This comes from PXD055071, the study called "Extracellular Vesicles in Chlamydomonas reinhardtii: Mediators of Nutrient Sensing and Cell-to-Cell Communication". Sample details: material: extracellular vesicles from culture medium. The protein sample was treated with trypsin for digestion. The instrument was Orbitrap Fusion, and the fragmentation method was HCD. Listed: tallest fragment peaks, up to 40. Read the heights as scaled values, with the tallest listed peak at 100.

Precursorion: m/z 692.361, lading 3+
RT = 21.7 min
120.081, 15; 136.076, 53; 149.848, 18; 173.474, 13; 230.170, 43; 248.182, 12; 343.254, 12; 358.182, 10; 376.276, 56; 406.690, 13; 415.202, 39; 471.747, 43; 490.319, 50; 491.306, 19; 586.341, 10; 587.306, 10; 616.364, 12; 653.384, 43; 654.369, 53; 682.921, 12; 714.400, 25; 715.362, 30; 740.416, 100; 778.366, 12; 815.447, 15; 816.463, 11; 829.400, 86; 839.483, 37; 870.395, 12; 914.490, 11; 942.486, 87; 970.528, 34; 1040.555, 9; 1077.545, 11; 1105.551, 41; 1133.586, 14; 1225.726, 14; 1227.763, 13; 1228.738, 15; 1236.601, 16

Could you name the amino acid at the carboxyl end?
Lysine (K)

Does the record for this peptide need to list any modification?
Yes, it has a TMT 6/10/11-plex tag on the N-terminus and a TMT 6/10/11-plex tag on K13.

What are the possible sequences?
[TMT6plex]-QDNQNLYMVSYNK[TMT6plex]
Match probability: 99%

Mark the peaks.
740.416: y4, 942.486: b6, 829.400: b5, 376.276: y1, 136.076: Y immonium, 490.319: y2, 653.384: y3, 230.170: tag ion, 1105.551: b7, 839.483: y5, 970.528: y6, 715.362: b4, 1236.601: b8, 1133.586: y7, 914.490: a6, 587.306: b3

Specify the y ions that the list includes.
y1, y2, y3, y4, y5, y6 and y7.

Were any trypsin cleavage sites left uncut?
It has none.